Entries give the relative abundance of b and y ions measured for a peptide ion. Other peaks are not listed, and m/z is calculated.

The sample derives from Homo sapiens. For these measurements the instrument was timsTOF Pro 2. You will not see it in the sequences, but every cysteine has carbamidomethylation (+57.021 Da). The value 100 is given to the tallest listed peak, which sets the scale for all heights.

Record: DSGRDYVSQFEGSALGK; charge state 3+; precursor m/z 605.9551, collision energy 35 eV
238.147	100	y5 2+
317.218	47	y3
388.255	52	y4
397.177	12	b7 2+
531.216	39	b5
643.325	21	y12 2+
661.352	24	y7
694.279	40	b6
793.348	32	b7
808.420	76	y8
880.380	73	b8
936.479	23	y9
1008.438	17	b9
1023.511	22	y10

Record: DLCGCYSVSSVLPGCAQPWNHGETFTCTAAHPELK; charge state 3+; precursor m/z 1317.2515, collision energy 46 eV
486.292	46	y4
564.279	92	y10 2+
623.351	62	y5
694.388	48	y6
765.425	47	y7
769.264	86	b6
849.899	73	y15 2+
856.296	95	b7
866.473	54	y8
906.920	39	y16 2+
955.365	100	b8
1042.397	19	b9
1048.486	93	y18 2+
1112.516	55	y19 2+
1129.429	51	b10
1305.087	67	y23 2+
1341.581	8	b12
1498.195	45	y27 2+

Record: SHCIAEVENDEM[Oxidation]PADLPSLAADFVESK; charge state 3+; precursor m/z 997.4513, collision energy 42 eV
385.129	12	b3
490.258	5	y9 2+
698.293	39	b6
716.279	8	b12 2+
724.351	40	y6
780.401	32	y15 2+
795.388	37	y7
797.361	33	b7
800.324	16	b14 2+
853.919	54	y16 2+
857.838	100	b15 2+
866.425	54	y8
914.380	27	b16 2+
918.440	35	y17 2+
926.404	39	b8
962.906	31	b17 2+
979.509	36	y9
1006.422	6	b18 2+
1040.447	24	b9
1066.542	27	y10
1098.483	51	b20 2+
1155.474	20	b10
1163.594	34	y11
1284.516	25	b11
1391.705	19	y13
1431.552	15	b12
1559.795	32	y15

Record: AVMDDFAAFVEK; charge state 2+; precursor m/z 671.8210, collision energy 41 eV
750.313	31	b7
811.435	100	y7
821.350	42	b8
926.462	73	y8
1041.489	60	y9
1172.529	8	y10

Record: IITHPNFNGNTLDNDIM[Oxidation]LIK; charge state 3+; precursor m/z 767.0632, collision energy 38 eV
412.227	52	b7 2+
431.739	8	y7 2+
469.248	47	b8 2+
605.304	84	b11 2+
748.427	55	y6
823.446	8	b7
862.470	100	y7
869.427	58	y15 2+
890.437	81	b16 2+
937.489	13	b8
977.497	39	y8
994.510	69	b9
1090.581	25	y9
1093.549	45	y19 2+
1108.553	46	b10
1191.629	42	y10
1209.601	8	b11